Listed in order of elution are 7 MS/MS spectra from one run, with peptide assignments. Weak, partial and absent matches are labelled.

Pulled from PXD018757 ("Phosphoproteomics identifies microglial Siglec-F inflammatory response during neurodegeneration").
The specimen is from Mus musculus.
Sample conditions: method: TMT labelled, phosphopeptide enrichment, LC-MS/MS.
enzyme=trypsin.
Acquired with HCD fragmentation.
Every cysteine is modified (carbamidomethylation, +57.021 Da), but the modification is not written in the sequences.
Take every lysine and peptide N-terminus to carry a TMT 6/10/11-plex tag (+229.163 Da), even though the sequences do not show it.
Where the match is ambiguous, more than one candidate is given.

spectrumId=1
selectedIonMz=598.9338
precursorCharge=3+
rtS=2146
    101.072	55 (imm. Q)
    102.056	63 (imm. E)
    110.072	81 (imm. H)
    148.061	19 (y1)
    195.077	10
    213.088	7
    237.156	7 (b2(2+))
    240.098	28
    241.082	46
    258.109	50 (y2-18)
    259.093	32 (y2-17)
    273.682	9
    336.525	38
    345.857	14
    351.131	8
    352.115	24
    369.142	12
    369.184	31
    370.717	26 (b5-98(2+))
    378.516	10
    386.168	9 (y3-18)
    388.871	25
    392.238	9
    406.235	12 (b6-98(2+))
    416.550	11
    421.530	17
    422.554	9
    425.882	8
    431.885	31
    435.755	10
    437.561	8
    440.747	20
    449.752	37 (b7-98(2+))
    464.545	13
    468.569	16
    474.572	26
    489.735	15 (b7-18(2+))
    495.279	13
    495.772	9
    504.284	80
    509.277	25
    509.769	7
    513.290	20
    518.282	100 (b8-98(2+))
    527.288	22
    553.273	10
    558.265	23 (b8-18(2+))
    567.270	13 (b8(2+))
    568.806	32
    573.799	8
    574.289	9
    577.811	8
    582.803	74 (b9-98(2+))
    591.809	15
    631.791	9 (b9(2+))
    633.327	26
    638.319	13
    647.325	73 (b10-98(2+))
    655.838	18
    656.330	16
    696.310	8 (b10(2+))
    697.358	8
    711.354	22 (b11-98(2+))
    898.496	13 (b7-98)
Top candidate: SRTPS[+79.9663]ASHEEQQE (confidence 45%) or SRT[+79.9663]PSASHEEQQE (confidence 35%) or S[+79.9663]RTPSASHEEQQE (confidence 15%)
The peaks do not settle the modification site.

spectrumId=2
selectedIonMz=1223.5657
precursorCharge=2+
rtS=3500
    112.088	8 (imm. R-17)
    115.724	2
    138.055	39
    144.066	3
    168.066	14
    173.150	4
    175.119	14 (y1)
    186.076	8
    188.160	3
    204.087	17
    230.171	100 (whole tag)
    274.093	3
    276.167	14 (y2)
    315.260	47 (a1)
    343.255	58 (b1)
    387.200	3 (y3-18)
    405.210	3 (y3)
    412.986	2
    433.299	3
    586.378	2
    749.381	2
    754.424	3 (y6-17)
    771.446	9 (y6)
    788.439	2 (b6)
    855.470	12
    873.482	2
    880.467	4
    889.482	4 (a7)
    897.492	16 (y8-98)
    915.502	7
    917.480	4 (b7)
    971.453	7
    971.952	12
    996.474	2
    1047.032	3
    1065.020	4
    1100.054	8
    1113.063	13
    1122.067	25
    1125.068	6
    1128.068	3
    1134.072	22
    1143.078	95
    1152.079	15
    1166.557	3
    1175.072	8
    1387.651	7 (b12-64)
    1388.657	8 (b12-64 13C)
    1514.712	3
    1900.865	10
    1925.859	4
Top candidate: LPSSSSEM[+15.9949]GSQDGS[+79.9663]PLRETR (confidence 60%) or LPSSSSEM[+15.9949]GS[+79.9663]QDGSPLRETR (confidence 30%)
The peaks do not settle the modification site.

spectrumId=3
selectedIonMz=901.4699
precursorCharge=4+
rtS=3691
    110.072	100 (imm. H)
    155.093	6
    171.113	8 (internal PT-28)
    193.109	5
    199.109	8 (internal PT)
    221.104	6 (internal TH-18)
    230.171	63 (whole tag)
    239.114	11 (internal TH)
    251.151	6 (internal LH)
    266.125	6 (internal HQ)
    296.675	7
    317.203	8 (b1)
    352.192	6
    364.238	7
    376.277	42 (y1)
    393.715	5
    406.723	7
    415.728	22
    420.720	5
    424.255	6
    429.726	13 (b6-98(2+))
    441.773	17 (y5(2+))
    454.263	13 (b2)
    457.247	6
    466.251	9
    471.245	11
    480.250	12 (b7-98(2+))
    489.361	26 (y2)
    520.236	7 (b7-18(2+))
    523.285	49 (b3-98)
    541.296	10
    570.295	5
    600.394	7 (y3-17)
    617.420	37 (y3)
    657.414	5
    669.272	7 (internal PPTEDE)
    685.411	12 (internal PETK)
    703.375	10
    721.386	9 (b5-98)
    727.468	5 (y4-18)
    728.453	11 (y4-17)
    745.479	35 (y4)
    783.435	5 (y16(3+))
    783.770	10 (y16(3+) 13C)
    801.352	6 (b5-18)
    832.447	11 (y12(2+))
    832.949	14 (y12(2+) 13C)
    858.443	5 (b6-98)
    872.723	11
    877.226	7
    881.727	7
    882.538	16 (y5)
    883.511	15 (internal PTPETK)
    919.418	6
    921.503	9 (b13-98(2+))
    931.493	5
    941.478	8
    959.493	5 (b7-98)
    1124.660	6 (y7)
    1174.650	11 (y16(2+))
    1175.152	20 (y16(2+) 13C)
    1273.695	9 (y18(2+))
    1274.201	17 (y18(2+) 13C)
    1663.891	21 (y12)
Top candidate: SHS[+79.9663]PTHTPTPETKPPTEDELHQQIK (confidence 65%) or SHSPT[+79.9663]HTPTPETKPPTEDELHQQIK (confidence 35%)
The peaks do not settle the modification site.

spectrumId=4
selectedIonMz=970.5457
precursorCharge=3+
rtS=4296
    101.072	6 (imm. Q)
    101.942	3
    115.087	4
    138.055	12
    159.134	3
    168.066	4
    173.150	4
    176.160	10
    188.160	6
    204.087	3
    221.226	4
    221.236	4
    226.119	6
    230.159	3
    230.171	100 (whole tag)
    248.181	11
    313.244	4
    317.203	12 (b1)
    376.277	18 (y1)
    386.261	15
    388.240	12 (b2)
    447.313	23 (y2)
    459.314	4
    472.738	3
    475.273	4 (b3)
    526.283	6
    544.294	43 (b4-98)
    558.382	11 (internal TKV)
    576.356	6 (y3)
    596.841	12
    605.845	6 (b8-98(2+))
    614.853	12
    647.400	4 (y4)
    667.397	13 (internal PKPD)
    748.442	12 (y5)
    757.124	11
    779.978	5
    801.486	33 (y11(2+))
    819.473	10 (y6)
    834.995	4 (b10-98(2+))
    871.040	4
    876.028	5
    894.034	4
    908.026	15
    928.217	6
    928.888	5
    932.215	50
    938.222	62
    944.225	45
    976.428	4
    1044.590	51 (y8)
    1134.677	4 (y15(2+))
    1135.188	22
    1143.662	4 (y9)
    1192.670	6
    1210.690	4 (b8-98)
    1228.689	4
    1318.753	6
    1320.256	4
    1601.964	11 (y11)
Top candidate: SASS[+79.9663]PKPDTKVPQATAEAK (confidence 99%)
Modified residues: phosphorylation on S4
Monoisotopic mass: 2908.6082 Da
Precursor mass error: +2.4 ppm
Residues the ladder does not order: P5-D8, T9-K10, P12-Q13

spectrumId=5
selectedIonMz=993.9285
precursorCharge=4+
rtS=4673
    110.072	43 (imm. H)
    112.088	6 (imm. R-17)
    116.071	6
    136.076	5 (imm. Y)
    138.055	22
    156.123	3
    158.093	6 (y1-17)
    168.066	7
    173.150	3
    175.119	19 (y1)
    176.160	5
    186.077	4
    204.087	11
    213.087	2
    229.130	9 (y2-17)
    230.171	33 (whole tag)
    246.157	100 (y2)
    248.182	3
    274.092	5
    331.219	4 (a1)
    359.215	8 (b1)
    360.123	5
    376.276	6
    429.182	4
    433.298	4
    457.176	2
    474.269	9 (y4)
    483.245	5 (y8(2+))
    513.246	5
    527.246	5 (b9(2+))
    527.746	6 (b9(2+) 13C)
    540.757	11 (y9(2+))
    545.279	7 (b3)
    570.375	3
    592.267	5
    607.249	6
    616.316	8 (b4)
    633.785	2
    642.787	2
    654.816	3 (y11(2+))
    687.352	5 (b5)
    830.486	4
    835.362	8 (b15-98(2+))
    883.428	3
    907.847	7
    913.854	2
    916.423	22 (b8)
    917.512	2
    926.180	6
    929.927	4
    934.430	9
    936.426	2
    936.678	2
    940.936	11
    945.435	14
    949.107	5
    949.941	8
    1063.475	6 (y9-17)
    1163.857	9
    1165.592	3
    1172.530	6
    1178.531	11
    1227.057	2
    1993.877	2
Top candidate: EGEAAGGDHETESTS[+79.9663]DKET[+79.9663]DIDDRYGDLDAR (confidence 15%) or EGEAAGGDHETES[+79.9663]TSDKET[+79.9663]DIDDRYGDLDAR (confidence 10%) or EGEAAGGDHET[+79.9663]ESTSDKET[+79.9663]DIDDRYGDLDAR (confidence 10%) or EGEAAGGDHETES[+79.9663]TS[+79.9663]DKETDIDDRYGDLDAR (confidence 10%)
The peaks do not settle the modification site.

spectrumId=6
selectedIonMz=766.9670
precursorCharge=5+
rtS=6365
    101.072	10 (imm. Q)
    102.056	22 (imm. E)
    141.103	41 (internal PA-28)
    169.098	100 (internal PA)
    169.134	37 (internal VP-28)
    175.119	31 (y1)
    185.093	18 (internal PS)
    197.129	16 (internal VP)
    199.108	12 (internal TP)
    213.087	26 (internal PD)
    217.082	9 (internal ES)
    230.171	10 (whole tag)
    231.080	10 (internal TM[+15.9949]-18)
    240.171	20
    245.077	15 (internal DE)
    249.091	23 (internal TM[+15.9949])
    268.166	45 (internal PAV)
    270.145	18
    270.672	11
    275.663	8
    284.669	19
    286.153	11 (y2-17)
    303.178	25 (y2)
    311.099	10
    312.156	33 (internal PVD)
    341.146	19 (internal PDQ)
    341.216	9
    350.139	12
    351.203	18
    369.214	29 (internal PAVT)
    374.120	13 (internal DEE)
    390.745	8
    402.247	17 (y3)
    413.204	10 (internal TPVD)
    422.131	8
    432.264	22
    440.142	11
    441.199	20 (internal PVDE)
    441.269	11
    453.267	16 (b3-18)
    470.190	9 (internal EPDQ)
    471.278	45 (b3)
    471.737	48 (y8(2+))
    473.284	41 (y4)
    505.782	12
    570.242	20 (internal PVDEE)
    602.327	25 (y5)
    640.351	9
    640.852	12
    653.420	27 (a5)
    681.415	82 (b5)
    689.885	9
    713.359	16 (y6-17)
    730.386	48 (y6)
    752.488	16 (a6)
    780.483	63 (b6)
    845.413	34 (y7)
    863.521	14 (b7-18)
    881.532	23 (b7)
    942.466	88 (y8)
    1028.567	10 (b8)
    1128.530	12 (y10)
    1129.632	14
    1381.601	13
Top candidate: GPSPLVTM[+15.9949]T[+79.9663]PAVPAVTPVDEESSDGEPDQEAVQR (confidence 85%)
Modified residues: oxidation on M8 and phosphorylation on T9
Monoisotopic mass: 3829.7808 Da
Precursor mass error: +4.6 ppm
Residues the ladder does not order: G1-S3, P4-L5, T9-D24, G25-E26

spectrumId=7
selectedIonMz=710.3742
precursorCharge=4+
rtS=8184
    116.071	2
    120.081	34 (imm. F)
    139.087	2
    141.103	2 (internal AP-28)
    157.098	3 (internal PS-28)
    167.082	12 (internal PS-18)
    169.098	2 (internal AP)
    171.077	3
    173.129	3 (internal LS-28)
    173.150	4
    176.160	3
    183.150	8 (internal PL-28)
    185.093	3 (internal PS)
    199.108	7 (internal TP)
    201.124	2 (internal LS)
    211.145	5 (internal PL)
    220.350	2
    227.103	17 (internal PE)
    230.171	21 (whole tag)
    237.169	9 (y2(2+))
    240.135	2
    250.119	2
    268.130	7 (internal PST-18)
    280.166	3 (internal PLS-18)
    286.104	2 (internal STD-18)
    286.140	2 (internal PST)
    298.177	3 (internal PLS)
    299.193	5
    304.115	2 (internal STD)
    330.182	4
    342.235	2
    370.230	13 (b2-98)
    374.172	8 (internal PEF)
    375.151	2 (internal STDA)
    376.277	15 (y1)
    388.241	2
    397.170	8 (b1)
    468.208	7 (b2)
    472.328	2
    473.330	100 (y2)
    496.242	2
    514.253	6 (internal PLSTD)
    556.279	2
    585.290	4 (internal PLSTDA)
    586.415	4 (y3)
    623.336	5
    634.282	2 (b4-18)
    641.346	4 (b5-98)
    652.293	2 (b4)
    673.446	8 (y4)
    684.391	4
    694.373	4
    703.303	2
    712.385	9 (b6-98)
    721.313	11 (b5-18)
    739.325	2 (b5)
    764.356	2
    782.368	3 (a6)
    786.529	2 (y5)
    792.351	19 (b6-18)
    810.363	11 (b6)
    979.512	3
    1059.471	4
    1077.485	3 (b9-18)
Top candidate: S[+79.9663]APSSAPSTPLSTDAPEFLSIPK (confidence 90%)
Modified residues: phosphorylation on S1
Monoisotopic mass: 2837.4506 Da
Precursor mass error: +6.0 ppm
Residues the ladder does not order: P3-S4, P7-F18